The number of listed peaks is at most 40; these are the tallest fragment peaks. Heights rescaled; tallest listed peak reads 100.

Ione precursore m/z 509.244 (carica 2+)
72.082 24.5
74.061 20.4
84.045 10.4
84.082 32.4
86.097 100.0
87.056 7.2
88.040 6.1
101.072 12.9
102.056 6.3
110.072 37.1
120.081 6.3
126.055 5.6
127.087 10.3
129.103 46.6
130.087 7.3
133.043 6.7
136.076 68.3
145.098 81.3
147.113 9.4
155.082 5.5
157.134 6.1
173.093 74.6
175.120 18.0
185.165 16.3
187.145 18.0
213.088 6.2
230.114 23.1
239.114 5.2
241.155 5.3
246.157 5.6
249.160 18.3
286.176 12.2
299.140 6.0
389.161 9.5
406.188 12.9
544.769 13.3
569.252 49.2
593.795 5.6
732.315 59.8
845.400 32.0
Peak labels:
mz,ion
175.120,y1
246.157,y2
406.188,y3
569.252,y4
732.315,y5
845.400,y6
173.093,b2
286.176,b3
389.161,y3-17
155.082,b2-18
74.061,a1
145.098,a2
86.097,immonium L/I
133.043,immonium C(cam)
136.076,immonium Y
Matches: {"TAIYYC[+57.0215]AR": "tentative, 50%", "TALYYC[+57.0215]AR": "tentative, 50%"}
These differ only by I and L, which have the same mass.
Neutral mass: 1016.473 Da

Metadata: Protease: trypsin. The instrument was Q Exactive HF, and the fragmentation method was HCD.